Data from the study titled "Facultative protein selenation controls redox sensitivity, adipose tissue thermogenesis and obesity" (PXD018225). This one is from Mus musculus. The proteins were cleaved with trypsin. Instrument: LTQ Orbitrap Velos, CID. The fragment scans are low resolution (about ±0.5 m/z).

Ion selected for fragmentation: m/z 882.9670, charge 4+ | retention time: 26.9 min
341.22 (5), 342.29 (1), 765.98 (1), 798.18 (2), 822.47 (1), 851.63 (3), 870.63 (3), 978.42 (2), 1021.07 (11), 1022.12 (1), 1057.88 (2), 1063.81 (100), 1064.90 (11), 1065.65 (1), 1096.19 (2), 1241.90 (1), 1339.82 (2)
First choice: [+229.1629]-QHQDIPVPRPPGPRPAPPQQEGPPEQQPPQ
Probability correct: 0.90
Not ruled out: none in contention
Monoisotopic mass: 3527.8225 Da
Mass error: +4.6 ppm
Cleavages seen: 4 of 29
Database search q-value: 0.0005
Protein's organism: Mus musculus
Measured neutral mass: 3527.839 Da
Peak identities:
341.22 5 y3+
342.29 1 ?
765.98 1 ?
798.18 2 ?
822.47 1 ?
851.63 3 ?
870.63 3 b22+++
978.42 2 ?
1021.07 11 b26+++
1022.12 1 ?
1057.88 2 ?
1063.81 100 b27+++
1064.90 11 ?
1065.65 1 ?
1096.19 2 ?
1241.90 1 ?
1339.82 2 y25++